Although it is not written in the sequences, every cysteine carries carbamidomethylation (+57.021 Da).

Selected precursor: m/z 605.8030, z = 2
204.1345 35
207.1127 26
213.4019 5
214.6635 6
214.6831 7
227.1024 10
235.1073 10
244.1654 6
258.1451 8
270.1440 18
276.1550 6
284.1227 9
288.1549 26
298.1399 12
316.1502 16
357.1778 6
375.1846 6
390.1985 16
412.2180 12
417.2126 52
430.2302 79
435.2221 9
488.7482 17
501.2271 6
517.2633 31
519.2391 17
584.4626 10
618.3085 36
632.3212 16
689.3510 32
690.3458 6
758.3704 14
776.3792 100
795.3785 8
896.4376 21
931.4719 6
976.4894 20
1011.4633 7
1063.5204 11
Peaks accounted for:
ion	m/z
y8	776.38
y4	430.23
b3-H2O	417.21
y6	618.31
y2	204.13
y7	689.35
y5	517.26
int SK[+72.0211]	288.15
a2	207.11
y9	976.49
int SK[+72.0211]-H2O	270.14
y9++	488.75
y3-NH3	316.15
y8-H2O	758.37
y4-H2O	412.22
y10	1063.52
b2	235.11
int PE	227.10
b3	435.22
int PEG	284.12
int ATSP	357.18
int SK[+72.0211]S	375.18
Assignment: FSK[+72.0211]SATSPEGK [75%] / something unlisted [25%]
Neutral mass: 1209.591 Da

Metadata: The sample analysed here came from Homo sapiens. Experimental condition: strain: HepG2; material: cells; health: hepatoblastoma; genotype: SIRT1 knockout; extract: lysine lactylation peptide enrichment (pan anti-Kla). Digest: trypsin. How were the spectra acquired? On Q Exactive HF, using HCD.